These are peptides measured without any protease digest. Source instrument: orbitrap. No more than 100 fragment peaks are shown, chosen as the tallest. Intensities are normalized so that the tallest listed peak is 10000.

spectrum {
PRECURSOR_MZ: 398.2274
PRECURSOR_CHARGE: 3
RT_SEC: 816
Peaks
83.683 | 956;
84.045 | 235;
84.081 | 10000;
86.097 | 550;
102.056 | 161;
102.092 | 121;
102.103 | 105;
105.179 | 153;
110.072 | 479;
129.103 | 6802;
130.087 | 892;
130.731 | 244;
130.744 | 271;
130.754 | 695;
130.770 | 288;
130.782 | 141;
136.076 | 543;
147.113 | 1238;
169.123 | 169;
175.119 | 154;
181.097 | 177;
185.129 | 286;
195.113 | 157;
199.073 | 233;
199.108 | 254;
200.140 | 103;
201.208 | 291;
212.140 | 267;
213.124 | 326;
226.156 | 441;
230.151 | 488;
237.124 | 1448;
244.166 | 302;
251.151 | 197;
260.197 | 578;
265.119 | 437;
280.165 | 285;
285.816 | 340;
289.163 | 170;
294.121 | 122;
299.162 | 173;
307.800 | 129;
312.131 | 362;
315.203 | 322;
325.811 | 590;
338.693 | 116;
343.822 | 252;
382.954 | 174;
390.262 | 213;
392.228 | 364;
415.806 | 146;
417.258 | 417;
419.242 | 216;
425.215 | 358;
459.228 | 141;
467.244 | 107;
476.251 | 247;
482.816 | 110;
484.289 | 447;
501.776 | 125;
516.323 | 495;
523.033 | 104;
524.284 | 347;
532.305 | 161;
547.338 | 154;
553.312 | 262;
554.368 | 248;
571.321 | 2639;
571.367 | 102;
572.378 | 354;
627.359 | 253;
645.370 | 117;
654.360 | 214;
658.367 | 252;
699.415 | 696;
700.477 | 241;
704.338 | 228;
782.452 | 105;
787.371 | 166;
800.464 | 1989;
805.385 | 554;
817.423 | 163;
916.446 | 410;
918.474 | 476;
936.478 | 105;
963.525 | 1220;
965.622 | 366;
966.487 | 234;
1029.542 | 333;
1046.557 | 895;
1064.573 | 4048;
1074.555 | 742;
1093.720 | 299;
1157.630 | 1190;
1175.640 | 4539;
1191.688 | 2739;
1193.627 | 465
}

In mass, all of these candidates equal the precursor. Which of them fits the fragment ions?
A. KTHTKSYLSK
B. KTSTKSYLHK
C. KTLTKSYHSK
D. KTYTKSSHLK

Choose D, KTYTKSSHLK. Matching b and y ions: 6 for A, 5 for B, 6 for C and 11 for D.

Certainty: 99%
Peak assignments: 84.081 is K-NH3 immonium; 86.097 is L/I immonium; 110.072 is H immonium; 129.103 is y1-H2O; 130.087 is y1-NH3; 136.076 is Y immonium; 147.113 is y1; 212.140 is b2-H2O; 213.124 is b2-NH3; 230.151 is b2; 260.197 is y2; 294.121 is int. SSH-H2O; 312.131 is int. SSH; 392.228 is p-H2O 3+; 425.215 is int. SSHL; 467.244 is b8 2+; 476.251 is b4-H2O; 484.289 is y4; 553.312 is y5-H2O; 571.321 is y5; 699.415 is y6; 782.452 is y7-H2O; 800.464 is y7; 916.446 is b8-NH3; 963.525 is y8; 1029.542 is b9-NH3; 1046.557 is b9; 1064.573 is y9